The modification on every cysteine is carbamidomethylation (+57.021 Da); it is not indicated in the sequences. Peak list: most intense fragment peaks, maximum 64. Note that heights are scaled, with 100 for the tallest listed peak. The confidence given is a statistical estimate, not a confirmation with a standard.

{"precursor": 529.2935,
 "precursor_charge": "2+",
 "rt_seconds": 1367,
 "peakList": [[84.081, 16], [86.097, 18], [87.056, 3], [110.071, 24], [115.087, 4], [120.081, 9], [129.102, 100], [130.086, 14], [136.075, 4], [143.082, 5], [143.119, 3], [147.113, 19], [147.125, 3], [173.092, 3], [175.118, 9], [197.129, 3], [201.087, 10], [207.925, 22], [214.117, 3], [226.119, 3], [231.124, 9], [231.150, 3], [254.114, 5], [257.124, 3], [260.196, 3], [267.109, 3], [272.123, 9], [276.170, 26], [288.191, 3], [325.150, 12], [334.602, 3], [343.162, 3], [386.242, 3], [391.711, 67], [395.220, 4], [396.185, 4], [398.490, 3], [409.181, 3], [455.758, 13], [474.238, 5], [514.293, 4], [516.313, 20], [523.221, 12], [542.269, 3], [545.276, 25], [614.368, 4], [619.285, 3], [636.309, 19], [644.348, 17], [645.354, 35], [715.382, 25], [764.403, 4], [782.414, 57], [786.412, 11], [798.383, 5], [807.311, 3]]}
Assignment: FKHEAANIK
Confidence: firm
Chemical formula: C48H76N14O13
Mass error: +0.8 ppm
Cleavages seen: 6 of 8
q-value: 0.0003
Source protein: Phosphatase (RAM_47580, A0A9R0UFK4)
Location: 357-365
Order taken from the database: A5-N7
What each peak is: y1 = 147.113, y2 = 260.196, y5 = 516.313, y6 = 645.354, y7 = 782.414, y7++ = 391.711, y8++ = 455.758, b2 = 276.170, b4 = 542.269, b7 = 798.383, y1-H2O = 129.102, y1-NH3 = 130.086, y7-H2O = 764.403, b3-H2O = 395.220, int(AA-CO) = 115.087, int(AA) = 143.082, int(AAN) = 257.124, int(HE) = 267.109, int(HEAA) = 409.181, imm(K-NH3) = 84.081, imm(L/I) = 86.097, imm(N) = 87.056, imm(H) = 110.071, imm(F) = 120.081
Likely also present: EAAAAVANQGR (2+), giving y1 = 175.118, b2 = 201.087, b3 = 272.123, b4 = 343.162, y4 = 474.238, y5 = 545.276, y6 = 644.348, y7 = 715.382

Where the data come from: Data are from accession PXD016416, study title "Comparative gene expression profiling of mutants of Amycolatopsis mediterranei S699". The sample was prepared from Amycolatopsis mediterranei S699. Cells lysed in SDS/DTT buffer with heat-freeze cycles and bead beating, acetone/TCA precipitation, trypsin digestion (in-solution or in-gel), nanoLC C18 reversed-phase with data-dependent MS/MS on an Orbitrap. Experimental condition: material: cells. Proteins were proteolysed with trypsin. The measurements were made on Q Exactive.